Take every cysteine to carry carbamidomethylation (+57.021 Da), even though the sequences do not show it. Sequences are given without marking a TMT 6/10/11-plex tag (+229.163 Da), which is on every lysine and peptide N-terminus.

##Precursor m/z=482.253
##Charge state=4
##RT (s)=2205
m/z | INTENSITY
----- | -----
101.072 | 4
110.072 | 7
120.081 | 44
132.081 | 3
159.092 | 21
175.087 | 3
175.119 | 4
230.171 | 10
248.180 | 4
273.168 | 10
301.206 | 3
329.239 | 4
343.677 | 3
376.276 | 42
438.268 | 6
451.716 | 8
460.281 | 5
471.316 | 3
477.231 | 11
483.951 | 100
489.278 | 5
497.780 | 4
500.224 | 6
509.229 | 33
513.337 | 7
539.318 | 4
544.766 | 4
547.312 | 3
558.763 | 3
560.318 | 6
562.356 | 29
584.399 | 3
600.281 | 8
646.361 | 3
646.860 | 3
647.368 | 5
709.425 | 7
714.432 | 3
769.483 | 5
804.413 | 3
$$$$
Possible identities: {"AHTM(ox)TDDVTFWK": "very strong"}
Modified residues: oxidation on M4
Elemental formula: C81[13C]8H134N18[15N]2O25S
Bonds covered: 10 of 11
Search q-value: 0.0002
Taxon: Rattus norvegicus
Precursor neutral mass: 1924.983 Da
Peak labels: 110.072 is immonium H; 120.081 is immonium F; 159.092 is immonium W; 230.171 is whole tag; 273.168 is y2-NH3^2+; 301.206 is b1; 343.677 is b4^2+; 376.276 is y1; 438.268 is b2; 451.716 is b6^2+; 500.224 is b7-H2O^2+; 509.229 is b7^2+; 539.318 is b3; 558.763 is b8^2+; 562.356 is y2; 600.281 is b9-H2O^2+; 709.425 is y3

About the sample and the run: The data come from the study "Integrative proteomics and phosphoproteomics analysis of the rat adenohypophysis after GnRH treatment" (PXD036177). The sample is from Rattus norvegicus. Proteolytic enzyme: trypsin. The mass spectrometer used was Q Exactive HF, with HCD as the fragmentation method.